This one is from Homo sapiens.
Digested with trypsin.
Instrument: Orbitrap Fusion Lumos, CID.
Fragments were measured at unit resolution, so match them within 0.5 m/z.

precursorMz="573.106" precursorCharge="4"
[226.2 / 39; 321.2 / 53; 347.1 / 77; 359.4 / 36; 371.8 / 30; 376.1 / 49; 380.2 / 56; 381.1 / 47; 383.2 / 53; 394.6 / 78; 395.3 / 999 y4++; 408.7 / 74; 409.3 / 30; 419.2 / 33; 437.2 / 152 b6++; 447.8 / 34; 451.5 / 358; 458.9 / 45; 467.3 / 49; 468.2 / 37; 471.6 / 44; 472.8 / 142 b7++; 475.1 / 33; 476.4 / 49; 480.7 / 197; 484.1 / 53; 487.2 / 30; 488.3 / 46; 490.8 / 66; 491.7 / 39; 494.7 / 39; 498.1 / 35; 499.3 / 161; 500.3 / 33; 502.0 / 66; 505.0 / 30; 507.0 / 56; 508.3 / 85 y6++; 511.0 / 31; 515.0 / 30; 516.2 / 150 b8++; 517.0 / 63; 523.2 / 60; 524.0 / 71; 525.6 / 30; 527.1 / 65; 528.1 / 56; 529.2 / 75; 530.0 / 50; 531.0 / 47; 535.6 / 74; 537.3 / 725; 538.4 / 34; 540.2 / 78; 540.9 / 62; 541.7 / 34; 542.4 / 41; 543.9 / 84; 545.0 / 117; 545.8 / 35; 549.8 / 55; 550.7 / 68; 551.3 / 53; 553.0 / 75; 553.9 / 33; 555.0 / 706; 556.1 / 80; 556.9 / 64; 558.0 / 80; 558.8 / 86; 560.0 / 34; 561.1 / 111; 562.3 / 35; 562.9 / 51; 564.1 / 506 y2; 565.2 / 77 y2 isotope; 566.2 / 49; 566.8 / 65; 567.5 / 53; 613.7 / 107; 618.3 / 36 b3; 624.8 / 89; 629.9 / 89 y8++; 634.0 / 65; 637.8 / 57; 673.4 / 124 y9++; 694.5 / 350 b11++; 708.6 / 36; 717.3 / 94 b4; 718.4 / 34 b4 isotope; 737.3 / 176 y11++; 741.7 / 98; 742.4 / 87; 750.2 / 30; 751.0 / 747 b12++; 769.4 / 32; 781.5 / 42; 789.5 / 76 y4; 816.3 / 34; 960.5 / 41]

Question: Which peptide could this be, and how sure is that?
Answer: [TMTpro]-VTLVVGASQDIIPQLK[TMTpro] [99%]